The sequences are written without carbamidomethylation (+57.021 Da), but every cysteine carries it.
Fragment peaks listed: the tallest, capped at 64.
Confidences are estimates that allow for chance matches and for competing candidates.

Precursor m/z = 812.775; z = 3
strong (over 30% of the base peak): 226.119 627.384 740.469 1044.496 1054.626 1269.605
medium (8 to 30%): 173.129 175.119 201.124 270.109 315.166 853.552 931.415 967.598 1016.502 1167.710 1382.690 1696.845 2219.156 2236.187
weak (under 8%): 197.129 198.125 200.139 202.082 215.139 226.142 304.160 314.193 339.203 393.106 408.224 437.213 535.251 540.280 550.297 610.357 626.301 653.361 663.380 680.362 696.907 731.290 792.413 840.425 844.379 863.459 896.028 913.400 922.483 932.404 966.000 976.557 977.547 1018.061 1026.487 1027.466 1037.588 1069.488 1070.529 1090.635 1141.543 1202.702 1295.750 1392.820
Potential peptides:
#1 SLSDQDRELPQISNLLPLLER [confident, 99%]
Modified residues: none | Theoretical neutral mass: 2435.3020 Da | Intensity explained: 86% | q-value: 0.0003 | Observed mass: 2435.303 Da
Explained peaks: 173.129 [a2], 175.119 [y1], 198.125 [internal PQ-28], 201.124 [b2], 202.082 [internal SN], 226.119 [internal PQ], 304.160 [y2], 314.193 [y5^2], 315.166 [internal ISN], 339.203 [internal LPQ], 540.280 [internal PQISN], 610.357 [y5-17], 626.301 [b11-18^2], 627.384 [y5], 653.361 [internal PQISNL], 696.907 [y12^2], 740.469 [y6], 840.425 [b15-17^2], 853.552 [y7], 896.028 [y15^2], 913.400 [b8-18], 931.415 [b8], 967.598 [y8], 1016.502 [a9], 1026.487 [b9-18], 1027.466 [b9-17], 1037.588 [y9-17], 1044.496 [b9], 1054.626 [y9], 1141.543 [b10], 1167.710 [y10], 1269.605 [b11], 1295.750 [y11], 1382.690 [b12], 1392.820 [y12], 1696.845 [b15], 2219.156 [y19-17], 2236.187 [y19]

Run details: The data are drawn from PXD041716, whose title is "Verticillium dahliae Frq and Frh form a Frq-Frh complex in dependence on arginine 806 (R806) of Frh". The sample comes from Verticillium dahliae JR2. Sample details: strain: JR2; material: mycelium; medium: simulated xylem medium; time: 2 days; extract: GFP pull-down eluate. The sample was digested using trypsin. MS instrument: Q Exactive HF. Multiply charged fragments may be listed at their singly charged m/z, since the data were charge-deconvoluted.